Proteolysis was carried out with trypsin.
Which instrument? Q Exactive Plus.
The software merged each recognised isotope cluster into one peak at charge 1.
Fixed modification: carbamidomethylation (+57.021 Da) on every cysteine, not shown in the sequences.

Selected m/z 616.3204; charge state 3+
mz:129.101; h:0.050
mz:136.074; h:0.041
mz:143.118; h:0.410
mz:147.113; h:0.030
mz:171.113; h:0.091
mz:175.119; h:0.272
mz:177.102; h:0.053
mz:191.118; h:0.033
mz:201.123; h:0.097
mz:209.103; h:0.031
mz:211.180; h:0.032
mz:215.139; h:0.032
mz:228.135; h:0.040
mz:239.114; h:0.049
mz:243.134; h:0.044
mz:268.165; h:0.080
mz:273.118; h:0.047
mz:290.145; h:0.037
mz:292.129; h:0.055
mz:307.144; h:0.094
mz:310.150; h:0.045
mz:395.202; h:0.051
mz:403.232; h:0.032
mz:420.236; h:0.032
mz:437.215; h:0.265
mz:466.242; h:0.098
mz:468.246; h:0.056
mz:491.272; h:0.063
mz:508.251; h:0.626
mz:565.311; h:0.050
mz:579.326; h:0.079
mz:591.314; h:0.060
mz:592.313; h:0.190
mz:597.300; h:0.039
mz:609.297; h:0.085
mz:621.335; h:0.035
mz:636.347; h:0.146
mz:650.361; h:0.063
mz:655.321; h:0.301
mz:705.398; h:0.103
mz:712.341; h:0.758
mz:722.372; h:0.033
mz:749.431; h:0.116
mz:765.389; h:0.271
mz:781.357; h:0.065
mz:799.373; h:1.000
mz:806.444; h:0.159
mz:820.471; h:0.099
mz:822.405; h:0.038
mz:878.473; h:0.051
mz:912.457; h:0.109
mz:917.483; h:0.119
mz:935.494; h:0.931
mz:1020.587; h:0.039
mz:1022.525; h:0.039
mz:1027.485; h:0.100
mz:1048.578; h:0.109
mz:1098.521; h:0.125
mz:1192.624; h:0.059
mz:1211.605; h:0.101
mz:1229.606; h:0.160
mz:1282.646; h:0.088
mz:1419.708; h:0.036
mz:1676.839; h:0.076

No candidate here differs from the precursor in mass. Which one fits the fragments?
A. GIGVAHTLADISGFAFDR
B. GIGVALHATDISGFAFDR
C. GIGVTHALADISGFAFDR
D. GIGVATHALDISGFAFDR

Best fit: C

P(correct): 99%
Interpreted peaks: 175.119 [y1]; 290.145 [y2]; 437.215 [y3]; 508.251 [y4]; 655.321 [y5]; 712.341 [y6]; 799.373 [y7]; 912.457 [y8]; 1027.485 [y9]; 1098.521 [y10]; 1211.605 [y11]; 1282.646 [y12]; 1419.708 [y13]; 1676.839 [y16]; 171.113 [b2]; 228.135 [b3]; 565.311 [b6]; 636.347 [b7]; 749.431 [b8]; 820.471 [b9]; 935.494 [b10]; 468.246 [b10^2]; 1048.578 [b11]; 1192.624 [b13]; 273.118 [y2-NH3]; 781.357 [y7-H2O]; 597.300 [y11-H2O^2]; 917.483 [b10-H2O]; 143.118 [a2]; 1020.587 [a11]; 201.123 [internal VT]; 209.103 [internal HA]; 239.114 [internal TH]; 292.129 [internal SGF]; 310.150 [internal THA]; 395.202 [internal GVTH]